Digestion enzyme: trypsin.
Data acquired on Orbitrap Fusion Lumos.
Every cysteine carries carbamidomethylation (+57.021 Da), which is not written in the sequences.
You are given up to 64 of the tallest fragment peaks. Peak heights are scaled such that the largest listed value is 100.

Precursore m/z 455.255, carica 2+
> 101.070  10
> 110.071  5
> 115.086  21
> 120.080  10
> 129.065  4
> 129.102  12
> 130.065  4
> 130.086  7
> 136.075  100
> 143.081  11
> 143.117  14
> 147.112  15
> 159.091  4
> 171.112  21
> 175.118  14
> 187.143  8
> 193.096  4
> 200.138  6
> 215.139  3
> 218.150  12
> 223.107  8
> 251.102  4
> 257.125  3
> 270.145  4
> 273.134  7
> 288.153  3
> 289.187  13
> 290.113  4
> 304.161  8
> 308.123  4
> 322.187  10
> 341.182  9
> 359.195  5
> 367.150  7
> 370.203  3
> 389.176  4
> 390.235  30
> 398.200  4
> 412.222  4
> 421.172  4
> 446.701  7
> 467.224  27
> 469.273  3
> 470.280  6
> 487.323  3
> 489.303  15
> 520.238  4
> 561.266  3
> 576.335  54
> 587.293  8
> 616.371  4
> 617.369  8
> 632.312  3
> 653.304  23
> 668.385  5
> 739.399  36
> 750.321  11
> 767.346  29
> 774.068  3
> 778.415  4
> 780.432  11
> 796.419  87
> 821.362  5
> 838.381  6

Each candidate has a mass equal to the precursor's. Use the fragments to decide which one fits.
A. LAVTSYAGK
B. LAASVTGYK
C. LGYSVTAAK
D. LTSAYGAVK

C

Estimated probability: 0.99
Annotated peaks: 115.086 AA-CO internal, 129.102 y(1)-H2O, 130.086 y(1)-NH3, 136.075 imm(Y), 143.081 AA internal, 143.117 a(2), 147.112 y(1), 171.112 b(2), 200.138 y(2)-H2O, 218.150 y(2), 223.107 YS-CO internal, 251.102 YS internal, 270.145 SVT-H2O internal, 288.153 SVT internal, 289.187 y(3), 290.113 GYS-H2O internal, 308.123 GYS internal, 359.195 SVTA internal, 370.203 y(7) 2+, 390.235 y(4), 489.303 y(5), 576.335 y(6), 739.399 y(7), 778.415 y(8)-H2O, 796.419 y(8)